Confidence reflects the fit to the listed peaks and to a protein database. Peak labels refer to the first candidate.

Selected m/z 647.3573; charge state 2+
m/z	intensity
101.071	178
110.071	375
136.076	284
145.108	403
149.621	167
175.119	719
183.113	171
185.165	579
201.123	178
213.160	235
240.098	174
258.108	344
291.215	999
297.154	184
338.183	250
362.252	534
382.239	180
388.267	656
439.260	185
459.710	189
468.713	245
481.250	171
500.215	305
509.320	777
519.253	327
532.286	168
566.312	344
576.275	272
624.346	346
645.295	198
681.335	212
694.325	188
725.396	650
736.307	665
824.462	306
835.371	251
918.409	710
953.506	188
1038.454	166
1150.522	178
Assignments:
291.215 → y1+ +K(+144.10)
362.252 → y2+ +A
509.320 → y3+ +F
624.346 → y4+ +D
725.396 → y5+ +T
824.462 → y6+ +V
953.506 → y7+ +E
213.160 → b2+ +LV
532.286 → y8-H2O++
185.165 → a2+
101.071 → imm(Q)
145.108 → cleaved tag
Best hit: LVQEVTDFAK(+144.10)
Probability correct: 0.90
PTMs: an iTRAQ 4-plex tag on K10
Share of listed intensity explained: 39%
Measured neutral mass: 1292.700 Da
Residues whose order the peaks leave open: L1-V2

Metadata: The biological material was derived from Mus musculus. Experimental condition: material: sperm; itraq mix: Cmtm4 knockout and wild type. Digested with trypsin. The peptides were measured on Q Exactive.